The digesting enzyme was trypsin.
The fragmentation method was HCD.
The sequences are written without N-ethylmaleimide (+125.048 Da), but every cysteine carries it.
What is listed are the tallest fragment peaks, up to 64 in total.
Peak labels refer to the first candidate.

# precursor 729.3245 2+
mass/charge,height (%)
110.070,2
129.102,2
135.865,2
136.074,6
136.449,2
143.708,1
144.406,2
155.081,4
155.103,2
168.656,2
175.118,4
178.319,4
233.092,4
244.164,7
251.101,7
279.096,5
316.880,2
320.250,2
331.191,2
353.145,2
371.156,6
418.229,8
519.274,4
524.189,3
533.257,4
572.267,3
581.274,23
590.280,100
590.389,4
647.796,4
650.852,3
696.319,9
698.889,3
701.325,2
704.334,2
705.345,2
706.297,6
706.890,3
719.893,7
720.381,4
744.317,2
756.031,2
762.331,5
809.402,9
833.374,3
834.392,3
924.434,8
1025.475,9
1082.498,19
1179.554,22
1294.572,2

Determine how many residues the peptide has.
It has 13 residues.

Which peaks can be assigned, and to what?
129.102 y1-H2O+, 136.074 Y immonium, 155.081 int. PG, 244.164 y2+, 251.101 a2+, 279.096 b2+, 331.191 y3+, 371.156 int. DPGT, 418.229 y4+, 533.257 y5+, 581.274 y11-H2O++, 590.280 y11++, 647.796 y12++, 696.319 y6+, 744.317 b7-H2O+, 762.331 b7+, 809.402 y7+, 924.434 y8+, 1025.475 y9+, 1082.498 y10+, 1179.554 y11+, 1294.572 y12+

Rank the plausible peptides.
1. YDPGTDLYDSSPK, 99%